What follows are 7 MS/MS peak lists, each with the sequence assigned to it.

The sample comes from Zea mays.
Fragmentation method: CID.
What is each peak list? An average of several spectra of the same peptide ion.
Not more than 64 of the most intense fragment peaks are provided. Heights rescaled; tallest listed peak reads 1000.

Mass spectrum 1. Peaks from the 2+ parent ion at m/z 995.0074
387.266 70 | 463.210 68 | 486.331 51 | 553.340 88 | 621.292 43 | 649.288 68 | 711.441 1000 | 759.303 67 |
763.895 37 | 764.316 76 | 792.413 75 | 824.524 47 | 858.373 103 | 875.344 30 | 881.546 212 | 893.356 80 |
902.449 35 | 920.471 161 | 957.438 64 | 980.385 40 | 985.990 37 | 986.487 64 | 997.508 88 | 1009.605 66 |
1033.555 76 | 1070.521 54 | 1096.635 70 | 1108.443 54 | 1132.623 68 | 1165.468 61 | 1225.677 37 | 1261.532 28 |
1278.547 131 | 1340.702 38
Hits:
1. VSFEWDESQGIPGAVLVR (prob. 99%)
Elemental formula: C90H137N23O28
Bond coverage: 10 of 17
Residues whose order the peaks leave open: V1-E4, P12-A14, L16-R18
Peak assignments:
| m/z | ion |
|---|---|
| 387.266 | y3 |
| 463.210 | b4 |
| 486.331 | y4 |
| 621.292 | a5 |
| 649.288 | b5 |
| 711.441 | y7 |
| 763.895 | y14^2 |
| 764.316 | b6 |
| 824.524 | y8 |
| 875.344 | b7-H2O |
| 881.546 | y9 |
| 893.356 | b7 |
| 980.385 | b8 |
| 985.990 | precursor-H2O^2 |
| 986.487 | precursor-NH3^2 |
| 1009.605 | y10 |
| 1096.635 | y11 |
| 1108.443 | b9 |
| 1165.468 | b10 |
| 1225.677 | y12 |
| 1261.532 | b11-NH3 |
| 1278.547 | b11 |
| 1340.702 | y13 |

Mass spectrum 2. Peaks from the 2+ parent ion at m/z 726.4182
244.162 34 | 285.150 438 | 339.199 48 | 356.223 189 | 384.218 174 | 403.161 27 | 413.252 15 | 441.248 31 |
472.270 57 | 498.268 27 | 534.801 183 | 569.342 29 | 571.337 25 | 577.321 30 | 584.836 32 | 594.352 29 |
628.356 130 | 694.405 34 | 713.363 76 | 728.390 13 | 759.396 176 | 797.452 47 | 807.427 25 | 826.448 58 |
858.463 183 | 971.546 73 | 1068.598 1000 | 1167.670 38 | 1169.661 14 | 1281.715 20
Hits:
1. VANVPIVMGVDLPK (prob. 99%)
Elemental formula: C66H114N16O18S
Bond coverage: 10 of 13
Residues whose order the peaks leave open: V1-A2, D11-L12, P13-K14
Peak assignments:
| m/z | ion |
|---|---|
| 244.162 | y2 |
| 285.150 | b3 |
| 356.223 | a4 |
| 384.218 | b4 |
| 403.161 | int. MGVD |
| 441.248 | int. PIVM |
| 472.270 | y4 |
| 498.268 | int. PIVMG |
| 534.801 | y10^2 |
| 571.337 | y5 |
| 577.321 | b6-NH3 |
| 594.352 | b6 |
| 628.356 | y6 |
| 759.396 | y7 |
| 807.427 | b8-NH3 |
| 858.463 | y8 |
| 971.546 | y9 |
| 1068.598 | y10 |
| 1167.670 | y11 |
| 1281.715 | y12 |

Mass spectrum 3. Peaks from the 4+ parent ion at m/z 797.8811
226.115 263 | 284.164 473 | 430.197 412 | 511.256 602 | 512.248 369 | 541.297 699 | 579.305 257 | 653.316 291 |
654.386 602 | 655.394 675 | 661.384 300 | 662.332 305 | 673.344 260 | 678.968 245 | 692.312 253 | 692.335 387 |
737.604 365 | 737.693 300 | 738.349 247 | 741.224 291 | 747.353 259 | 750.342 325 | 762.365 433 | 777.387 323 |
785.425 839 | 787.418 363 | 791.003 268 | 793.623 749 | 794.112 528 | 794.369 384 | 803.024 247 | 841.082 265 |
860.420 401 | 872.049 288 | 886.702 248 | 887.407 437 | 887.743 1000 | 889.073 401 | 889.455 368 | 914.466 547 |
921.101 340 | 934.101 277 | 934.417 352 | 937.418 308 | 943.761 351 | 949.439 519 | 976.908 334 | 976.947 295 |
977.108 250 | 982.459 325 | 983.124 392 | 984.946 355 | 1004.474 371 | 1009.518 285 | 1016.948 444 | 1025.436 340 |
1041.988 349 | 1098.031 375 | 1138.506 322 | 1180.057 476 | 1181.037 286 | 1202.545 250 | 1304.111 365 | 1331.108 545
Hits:
1. WGVSVGNMYLITGEHGDTDLEEMLSGLHK (prob. 90%)
Elemental formula: C139H214N36O46S2
Bond coverage: 13 of 28
Residues whose order the peaks leave open: W1-G2, G6-Y9, G13-D19, L20-E21, S25-L27, H28-K29
Peak assignments:
| m/z | ion |
|---|---|
| 284.164 | y2 |
| 430.197 | b4 |
| 511.256 | b5-H2O |
| 541.297 | y5 |
| 654.386 | y6 |
| 785.425 | y7 |
| 793.623 | precursor-NH3^4 |
| 887.407 | y24^3 |
| 887.743 | y24^3 M+1 |
| 914.466 | y8 |
| 934.417 | y17^2 |
| 949.439 | y26^3 |
| 982.459 | y27^3 |
| 984.946 | y18^2 |
| 1016.948 | b19^2 |
| 1098.031 | y20^2 |

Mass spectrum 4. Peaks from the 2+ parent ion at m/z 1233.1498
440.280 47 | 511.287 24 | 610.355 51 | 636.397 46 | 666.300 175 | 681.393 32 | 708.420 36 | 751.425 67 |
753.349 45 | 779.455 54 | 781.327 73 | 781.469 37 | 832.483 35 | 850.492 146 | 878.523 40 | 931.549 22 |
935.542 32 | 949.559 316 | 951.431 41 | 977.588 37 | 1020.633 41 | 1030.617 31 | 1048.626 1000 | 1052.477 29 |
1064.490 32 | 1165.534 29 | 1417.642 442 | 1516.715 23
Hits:
1. VGLVAPVDVVVPPGNTGLDPSQTSF (prob. 90%)
Elemental formula: C111H177N27O36
Bond coverage: 10 of 24
Residues whose order the peaks leave open: V1-A5, P6-V7, P12-N15, G17-L18, P20-F25
Peak assignments:
| m/z | ion |
|---|---|
| 440.280 | b5 |
| 636.397 | b7 |
| 666.300 | y6 |
| 751.425 | b8 |
| 781.327 | y7 |
| 832.483 | b9-H2O |
| 850.492 | b9 |
| 931.549 | b10-H2O |
| 949.559 | b10 |
| 951.431 | y9 |
| 1020.633 | a11 |
| 1030.617 | b11-H2O |
| 1048.626 | b11 |
| 1052.477 | y10 |
| 1417.642 | y14 |
| 1516.715 | y15 |

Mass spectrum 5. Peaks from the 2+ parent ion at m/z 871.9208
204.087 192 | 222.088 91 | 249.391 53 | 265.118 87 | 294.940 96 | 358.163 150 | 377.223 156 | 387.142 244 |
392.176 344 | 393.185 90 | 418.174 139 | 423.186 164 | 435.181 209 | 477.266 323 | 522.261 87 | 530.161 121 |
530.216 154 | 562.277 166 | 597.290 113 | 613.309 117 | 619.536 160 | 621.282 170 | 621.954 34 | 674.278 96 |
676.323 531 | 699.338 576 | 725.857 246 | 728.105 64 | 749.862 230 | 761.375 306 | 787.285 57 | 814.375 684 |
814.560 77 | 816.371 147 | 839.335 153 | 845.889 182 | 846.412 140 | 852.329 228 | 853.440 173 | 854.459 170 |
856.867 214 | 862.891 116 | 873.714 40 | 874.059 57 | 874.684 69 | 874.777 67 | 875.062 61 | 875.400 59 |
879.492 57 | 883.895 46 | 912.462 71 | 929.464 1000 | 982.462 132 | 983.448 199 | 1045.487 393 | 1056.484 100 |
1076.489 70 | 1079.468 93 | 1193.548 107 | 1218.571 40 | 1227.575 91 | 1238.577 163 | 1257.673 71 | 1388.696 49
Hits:
1. YEVLGHDPAPSSDTVR (prob. 90%)
Elemental formula: C75H115N21O27
Bond coverage: 8 of 15
Residues whose order the peaks leave open: Y1-E2, P8-A9, S11-R16
Peak assignments:
| m/z | ion |
|---|---|
| 265.118 | a2 |
| 387.142 | int. PSSD |
| 392.176 | b3 |
| 393.185 | b3 M+1 |
| 562.277 | b5 |
| 676.323 | y13^2 |
| 699.338 | b6 |
| 725.857 | y14^2 |
| 761.375 | y7 |
| 814.375 | b7 |
| 862.891 | precursor-H2O^2 |
| 912.462 | y9-NH3 |
| 929.464 | y9 |
| 982.462 | b9 |
| 1079.468 | b10 |
| 1238.577 | y12 |

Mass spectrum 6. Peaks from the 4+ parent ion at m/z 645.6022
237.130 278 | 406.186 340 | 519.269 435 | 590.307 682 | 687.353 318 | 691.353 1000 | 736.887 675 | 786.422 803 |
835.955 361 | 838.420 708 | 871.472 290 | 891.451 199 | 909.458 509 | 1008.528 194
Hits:
1. VHPTFTLLHPTEVVVAFTAIN[Deamidated]GSK (prob. 90%)
Elemental formula: C120H187N29O34
Bond coverage: 10 of 23
Residues whose order the peaks leave open: V1-H2, P3-E12, N21-K24
Peak assignments:
| m/z | ion |
|---|---|
| 237.130 | b2 |
| 406.186 | y4 |
| 519.269 | y5 |
| 590.307 | y6 |
| 687.353 | b12^2 |
| 691.353 | y7 |
| 736.887 | b13^2 |
| 786.422 | b14^2 |
| 835.955 | b15^2 |
| 838.420 | y8 |
| 871.472 | b16^2 |
| 891.451 | y9-H2O |
| 909.458 | y9 |
| 1008.528 | y10 |

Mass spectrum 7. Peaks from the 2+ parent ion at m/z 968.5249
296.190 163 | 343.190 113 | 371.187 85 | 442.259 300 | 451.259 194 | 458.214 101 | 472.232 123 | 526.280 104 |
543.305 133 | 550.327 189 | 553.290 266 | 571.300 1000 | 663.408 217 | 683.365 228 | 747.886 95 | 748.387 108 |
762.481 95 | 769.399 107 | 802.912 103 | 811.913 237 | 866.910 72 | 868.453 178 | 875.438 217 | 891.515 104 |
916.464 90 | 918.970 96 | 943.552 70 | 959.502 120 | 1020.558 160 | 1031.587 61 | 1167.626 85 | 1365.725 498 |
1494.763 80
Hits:
1. VTIQEPTFEEVIVLYR (prob. 99%)
Elemental formula: C90H142N20O27
Bond coverage: 12 of 15
Residues whose order the peaks leave open: P6-T7, L14-R16
Peak assignments:
| m/z | ion |
|---|---|
| 296.190 | b3-H2O |
| 343.190 | int. TIQ |
| 371.187 | int. IQE |
| 442.259 | b4 |
| 451.259 | y3 |
| 472.232 | int. TIQE |
| 543.305 | a5 |
| 550.327 | y4 |
| 553.290 | b5-H2O |
| 571.300 | b5 |
| 663.408 | y5 |
| 683.365 | y11^2 |
| 747.886 | y12^2 |
| 748.387 | y12^2 M+1 |
| 762.481 | y6 |
| 769.399 | b7 |
| 802.912 | y13-H2O^2 |
| 811.913 | y13^2 |
| 868.453 | y14^2 |
| 891.515 | y7 |
| 916.464 | b8 |
| 918.970 | y15^2 |
| 959.502 | precursor-H2O^2 |
| 1020.558 | y8 |
| 1167.626 | y9 |
| 1365.725 | y11 |
| 1494.763 | y12 |